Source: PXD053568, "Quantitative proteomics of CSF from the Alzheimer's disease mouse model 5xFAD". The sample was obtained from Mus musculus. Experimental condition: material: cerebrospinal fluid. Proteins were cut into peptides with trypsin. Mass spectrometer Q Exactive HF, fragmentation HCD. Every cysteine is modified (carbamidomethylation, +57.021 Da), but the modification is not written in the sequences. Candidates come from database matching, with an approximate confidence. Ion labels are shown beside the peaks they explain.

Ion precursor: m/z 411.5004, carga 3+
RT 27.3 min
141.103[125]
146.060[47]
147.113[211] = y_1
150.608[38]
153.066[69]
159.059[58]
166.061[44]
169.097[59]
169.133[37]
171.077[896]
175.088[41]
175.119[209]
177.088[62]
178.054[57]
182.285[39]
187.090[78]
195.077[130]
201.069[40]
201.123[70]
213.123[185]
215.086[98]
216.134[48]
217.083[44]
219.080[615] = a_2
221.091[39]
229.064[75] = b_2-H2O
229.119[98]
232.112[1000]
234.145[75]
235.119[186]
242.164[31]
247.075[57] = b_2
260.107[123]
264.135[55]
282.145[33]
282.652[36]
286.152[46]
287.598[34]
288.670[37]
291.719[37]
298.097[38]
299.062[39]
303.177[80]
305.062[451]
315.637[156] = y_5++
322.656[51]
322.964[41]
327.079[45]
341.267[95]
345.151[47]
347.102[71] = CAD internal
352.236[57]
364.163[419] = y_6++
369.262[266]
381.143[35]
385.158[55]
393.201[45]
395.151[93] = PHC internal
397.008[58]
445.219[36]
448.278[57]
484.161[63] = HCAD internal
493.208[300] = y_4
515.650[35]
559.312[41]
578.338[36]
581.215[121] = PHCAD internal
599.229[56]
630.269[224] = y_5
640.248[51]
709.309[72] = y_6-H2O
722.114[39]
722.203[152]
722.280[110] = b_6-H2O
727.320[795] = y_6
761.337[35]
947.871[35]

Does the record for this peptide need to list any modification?
Negative.

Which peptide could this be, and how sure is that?
1) DMCVPHCADK - near certain

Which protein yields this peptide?
Multiple epidermal growth factor-like domains protein 10 (Megf10, Q6DIB5), residues 103 to 112.

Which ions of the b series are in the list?
b2.